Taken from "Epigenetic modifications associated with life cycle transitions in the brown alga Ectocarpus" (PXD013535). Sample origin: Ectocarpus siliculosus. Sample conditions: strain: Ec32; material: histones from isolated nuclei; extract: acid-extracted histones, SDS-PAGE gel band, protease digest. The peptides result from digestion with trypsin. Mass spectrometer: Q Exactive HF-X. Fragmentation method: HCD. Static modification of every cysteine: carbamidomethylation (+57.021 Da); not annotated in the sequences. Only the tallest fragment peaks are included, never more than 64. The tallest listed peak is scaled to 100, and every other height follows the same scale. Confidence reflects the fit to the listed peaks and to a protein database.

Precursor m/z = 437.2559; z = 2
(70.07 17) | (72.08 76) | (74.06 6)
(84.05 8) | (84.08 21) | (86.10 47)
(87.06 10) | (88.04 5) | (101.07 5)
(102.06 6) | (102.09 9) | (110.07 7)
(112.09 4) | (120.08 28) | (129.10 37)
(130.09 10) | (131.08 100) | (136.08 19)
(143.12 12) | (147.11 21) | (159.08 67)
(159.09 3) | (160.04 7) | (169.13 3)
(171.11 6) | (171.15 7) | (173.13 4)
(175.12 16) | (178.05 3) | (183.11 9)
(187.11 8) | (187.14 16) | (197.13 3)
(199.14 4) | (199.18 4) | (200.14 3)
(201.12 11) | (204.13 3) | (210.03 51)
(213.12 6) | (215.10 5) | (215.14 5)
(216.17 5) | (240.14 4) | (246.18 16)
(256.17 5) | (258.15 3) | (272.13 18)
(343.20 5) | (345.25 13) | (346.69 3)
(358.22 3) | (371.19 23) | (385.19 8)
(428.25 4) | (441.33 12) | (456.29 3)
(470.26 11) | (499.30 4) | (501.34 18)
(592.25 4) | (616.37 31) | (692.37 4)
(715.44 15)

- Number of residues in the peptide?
  Residues: 9.

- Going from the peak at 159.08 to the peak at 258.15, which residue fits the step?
  Gap: 99.07 | Match: valine (V) | Residue mass: 99.07

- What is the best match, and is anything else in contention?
  SAVDGVVVK - very strong, 99%

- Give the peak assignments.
  72.08 is imm V; 84.08 is imm K-NH3; 88.04 is imm D; 129.10 is y1-H2O; 130.09 is y1-NH3; 131.08 is a2; 143.12 is int AV-CO; 147.11 is y1; 159.08 is b2; 171.11 is int AV; 171.15 is int VV-CO; 187.11 is int VD-CO; 199.14 is int VV; 215.10 is int VD; 240.14 is b3-H2O; 246.18 is y2; 256.17 is int GVV; 258.15 is b3; 272.13 is int VDG; 345.25 is y3; 358.22 is y7++; 371.19 is int VDGV; 428.25 is parent-H2O++; 501.34 is y5; 616.37 is y6; 715.44 is y7

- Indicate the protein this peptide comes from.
  NosD copper-binding protein (Esi_0395_0016, D7G073), residues 174 to 182.